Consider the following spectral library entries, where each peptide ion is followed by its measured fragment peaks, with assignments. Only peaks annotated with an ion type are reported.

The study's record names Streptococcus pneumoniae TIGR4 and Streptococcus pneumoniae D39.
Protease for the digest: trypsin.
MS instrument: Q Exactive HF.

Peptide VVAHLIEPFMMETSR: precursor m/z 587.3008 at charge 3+
171.1491 172 a2 | 175.1194 216 y1 | 189.0869 41 internal-TS | 199.1454 61 b2 | 227.1049 172 internal-EP | 233.0947 38 internal-ME-CO | 245.1257 180 y2-NH3 | 251.1495 57 internal-HL |
261.0909 88 internal-ME | 262.1523 85 y2 | 308.1711 72 internal-VAH | 322.1891 187 internal-AHL | 346.1740 80 y3-NH3 | 363.1989 403 y3 | 379.2472 140 a4 | 407.2432 281 b4 |
421.2581 117 b8-H2O++ | 430.2526 92 b8++ | 435.2724 92 internal-AHLI | 474.2343 134 y4-H2O | 520.3254 544 b5 | 606.2501 49 y5-NH3 | 623.2830 999 y5 | 633.4078 437 b6 |
754.3210 821 y6 | 762.4568 582 b7 | 859.4909 51 b8 | 901.3775 245 y7 | 998.4428 114 y8 | 1006.5782 155 b9
Match probability: 99%

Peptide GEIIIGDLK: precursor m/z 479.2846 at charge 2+
84.0809 99 imm. K-NH3 | 86.0968 999 imm. L/I | 129.1022 159 y1-H2O | 147.1134 142 y1 | 159.0762 270 a2 | 187.0713 222 b2 | 260.1973 253 y2 | 286.1385 170 internal-IGD |
432.2422 193 y4 | 545.3232 189 y5 | 658.4063 123 y6
Match probability: 99%

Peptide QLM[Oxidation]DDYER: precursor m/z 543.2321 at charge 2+
86.0968 999 imm. L/I | 136.0757 596 imm. Y | 175.1182 493 y1 | 224.1371 242 b2-H2O | 242.1506 348 b2 | 304.1581 183 y2 | 467.2219 397 y3 | 582.2548 189 y4 |
697.2816 299 y5
Match probability: 99%